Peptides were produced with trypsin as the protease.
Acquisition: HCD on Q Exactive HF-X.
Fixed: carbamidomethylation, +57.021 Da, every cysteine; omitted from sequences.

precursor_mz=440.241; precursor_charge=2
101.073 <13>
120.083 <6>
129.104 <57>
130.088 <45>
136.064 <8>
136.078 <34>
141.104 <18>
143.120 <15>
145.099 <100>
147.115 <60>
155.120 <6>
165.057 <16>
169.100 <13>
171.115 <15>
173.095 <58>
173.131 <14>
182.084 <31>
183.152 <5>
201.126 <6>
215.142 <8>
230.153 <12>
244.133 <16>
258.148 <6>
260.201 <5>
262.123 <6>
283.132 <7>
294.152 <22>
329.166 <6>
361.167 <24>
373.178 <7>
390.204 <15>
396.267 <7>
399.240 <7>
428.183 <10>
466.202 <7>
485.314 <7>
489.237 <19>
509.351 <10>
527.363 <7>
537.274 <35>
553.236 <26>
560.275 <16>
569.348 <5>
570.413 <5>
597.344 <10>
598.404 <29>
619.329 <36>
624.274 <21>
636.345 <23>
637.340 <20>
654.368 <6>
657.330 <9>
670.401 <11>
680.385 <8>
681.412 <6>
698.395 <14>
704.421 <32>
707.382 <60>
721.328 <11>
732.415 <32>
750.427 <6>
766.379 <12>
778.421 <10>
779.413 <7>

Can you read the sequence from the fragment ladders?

The precursor at m/z 440.241, charge 2+, has a neutral mass of 878.467 Da.

y ladder, read from the C-terminal end, beginning with water plus a proton (19.018):
y1 147.115: +128.097 = K
y3 390.204: +243.089 = a gap (could be D + Q, or E + N, or G + W, in either order)
y4 537.274: +147.070 = F
y5 636.345: +99.071 = V
y6 707.382: +71.037 = A
y7 778.421: +71.039 = A
From the last y ion up to MH+: 101.05 = T

b series (read from the N-terminus; start 1.007, a proton):
b2 173.095: +172.088 = a gap (could be A + T, in either order)
b3 244.133: +71.038 = A

These singly charged ions give only part of the sequence: TAAVF{243.089}K.

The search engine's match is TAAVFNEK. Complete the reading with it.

- NE: calculated 243.086, observed 243.089
Total: 878.450 Da calculated, 878.467 Da from the precursor.

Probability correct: 99%
Fragment matches: F immonium (120.083); y1-H2O (129.104); y1-NH3 (130.088); a2 (145.099); y1 (147.115); b2 (173.095); b3 (244.133); y2-H2O (258.148); y3-NH3 (373.178); y3 (390.204); y4 (537.274); y5 (636.345); y6 (707.382); y7 (778.421)
Probable second peptide in the scan: KVVISAPASGDM[Oxidation]K (3+, m/z 440.25): y2 (294.152); y4 (466.202); b5 (527.363); y5 (553.236); b6 (598.404); y6 (624.274); y7 (721.328)